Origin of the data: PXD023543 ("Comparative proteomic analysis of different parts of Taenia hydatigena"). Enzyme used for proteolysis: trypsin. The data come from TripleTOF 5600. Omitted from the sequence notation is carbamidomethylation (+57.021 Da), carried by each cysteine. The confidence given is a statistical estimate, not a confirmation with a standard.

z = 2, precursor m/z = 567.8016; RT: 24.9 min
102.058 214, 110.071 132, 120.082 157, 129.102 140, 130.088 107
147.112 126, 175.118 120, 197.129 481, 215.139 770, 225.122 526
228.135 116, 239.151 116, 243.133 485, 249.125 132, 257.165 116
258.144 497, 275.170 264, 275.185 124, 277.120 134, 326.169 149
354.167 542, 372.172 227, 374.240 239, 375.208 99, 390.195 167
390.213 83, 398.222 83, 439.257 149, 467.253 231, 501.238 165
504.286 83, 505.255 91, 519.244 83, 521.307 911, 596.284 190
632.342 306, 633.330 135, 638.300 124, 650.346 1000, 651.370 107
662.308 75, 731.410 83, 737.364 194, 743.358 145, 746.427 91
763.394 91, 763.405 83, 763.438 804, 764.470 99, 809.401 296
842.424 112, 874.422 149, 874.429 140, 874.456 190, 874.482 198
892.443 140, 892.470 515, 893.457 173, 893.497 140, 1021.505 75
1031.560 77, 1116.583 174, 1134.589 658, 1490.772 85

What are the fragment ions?
147.112 = y1, 275.170 = y2, 374.240 = y3, 521.307 = y4, 650.346 = y5, 763.438 = y6, 892.470 = y7, 243.133 = b2, 372.172 = b3, 129.102 = y1-H2O, 130.088 = y1-NH3, 258.144 = y2-NH3, 504.286 = y4-NH3, 632.342 = y5-H2O, 633.330 = y5-NH3, 874.456 = y7-H2O, 225.122 = b2-H2O, 354.167 = b3-H2O, 467.253 = b4-H2O, 596.284 = b5-H2O, 743.358 = b6-H2O, 842.424 = b7-H2O, 215.139 = a2, 519.244 = int. ELEF, 120.082 = Imm-F

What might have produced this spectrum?
ELELEFVQK, 99%

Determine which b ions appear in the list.
b2 and b3.